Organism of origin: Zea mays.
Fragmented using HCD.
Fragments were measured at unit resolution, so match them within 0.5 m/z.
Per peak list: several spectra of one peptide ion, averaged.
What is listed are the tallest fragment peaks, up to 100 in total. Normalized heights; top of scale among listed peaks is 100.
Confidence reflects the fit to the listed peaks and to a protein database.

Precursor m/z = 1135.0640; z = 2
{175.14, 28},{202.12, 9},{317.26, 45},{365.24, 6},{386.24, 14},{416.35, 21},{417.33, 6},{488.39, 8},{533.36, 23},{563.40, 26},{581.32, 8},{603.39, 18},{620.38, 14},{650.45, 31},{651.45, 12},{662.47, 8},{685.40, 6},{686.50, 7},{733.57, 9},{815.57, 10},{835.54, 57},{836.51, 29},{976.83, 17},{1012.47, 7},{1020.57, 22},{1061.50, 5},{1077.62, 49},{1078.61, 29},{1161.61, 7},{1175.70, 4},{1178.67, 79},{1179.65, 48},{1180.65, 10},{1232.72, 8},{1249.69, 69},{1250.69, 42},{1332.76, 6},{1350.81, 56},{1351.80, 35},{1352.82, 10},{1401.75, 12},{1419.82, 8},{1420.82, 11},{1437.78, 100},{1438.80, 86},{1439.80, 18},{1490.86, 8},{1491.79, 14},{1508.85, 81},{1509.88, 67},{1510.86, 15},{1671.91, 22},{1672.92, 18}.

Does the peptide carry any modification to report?
None.

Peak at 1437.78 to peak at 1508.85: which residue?
A gap of 71.07 fits alanine (A), residue mass 71.04.

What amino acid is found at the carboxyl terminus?
Arginine, i.e. R.

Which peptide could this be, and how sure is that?
1. LVSPSNYASTATNQGQSFVAAR | almost certain

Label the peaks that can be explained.
ion	m/z
y1	175.14
y3	317.26
y4	416.35
y4+i	417.33
y5	563.40
b6-NH3	581.32
y6	650.45
y6+i	651.45
a7	733.57
b8-NH3	815.57
y8	835.54
b10	1020.57
y10	1077.62
y11-NH3	1161.61
b12-NH3	1175.70
y11	1178.67
y11+i	1179.65
y12-NH3	1232.72
y12	1249.69
y12+i	1250.69
y13-H2O	1332.76
y13	1350.81
y13+i	1351.80
y14-H2O	1419.82
y14-NH3	1420.82
y14	1437.78
y14+i	1438.80
y15-H2O	1490.86
b15	1491.79
y15	1508.85
y15+i	1509.88
y16	1671.91
y16+i	1672.92